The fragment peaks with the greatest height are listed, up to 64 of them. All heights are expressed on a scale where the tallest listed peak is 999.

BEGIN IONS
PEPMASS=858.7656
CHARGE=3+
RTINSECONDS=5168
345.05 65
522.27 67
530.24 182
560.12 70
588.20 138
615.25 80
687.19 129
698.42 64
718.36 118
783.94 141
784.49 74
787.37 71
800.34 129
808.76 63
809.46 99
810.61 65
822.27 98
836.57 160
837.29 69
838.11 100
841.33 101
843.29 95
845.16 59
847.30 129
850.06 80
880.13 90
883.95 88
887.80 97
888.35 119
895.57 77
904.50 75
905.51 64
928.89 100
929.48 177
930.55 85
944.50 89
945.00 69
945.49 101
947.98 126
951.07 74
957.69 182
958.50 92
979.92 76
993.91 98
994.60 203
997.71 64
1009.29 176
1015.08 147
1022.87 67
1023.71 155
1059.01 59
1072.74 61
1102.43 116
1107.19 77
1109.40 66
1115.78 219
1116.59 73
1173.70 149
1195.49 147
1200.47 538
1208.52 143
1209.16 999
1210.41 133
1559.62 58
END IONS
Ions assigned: -
Peptide call: no confident match
Neutral mass: 2573.275 Da

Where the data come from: Species: Escherichia coli. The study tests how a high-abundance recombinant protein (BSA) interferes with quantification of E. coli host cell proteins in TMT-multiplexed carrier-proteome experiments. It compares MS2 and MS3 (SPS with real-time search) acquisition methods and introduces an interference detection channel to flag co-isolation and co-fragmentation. The sample: strain: DH5-alpha; material: cell lysate digest; medium: LB broth. Protease used: trypsin. Instrument: Orbitrap Fusion (fragmentation by CID). Fragment tolerance: 0.5 m/z.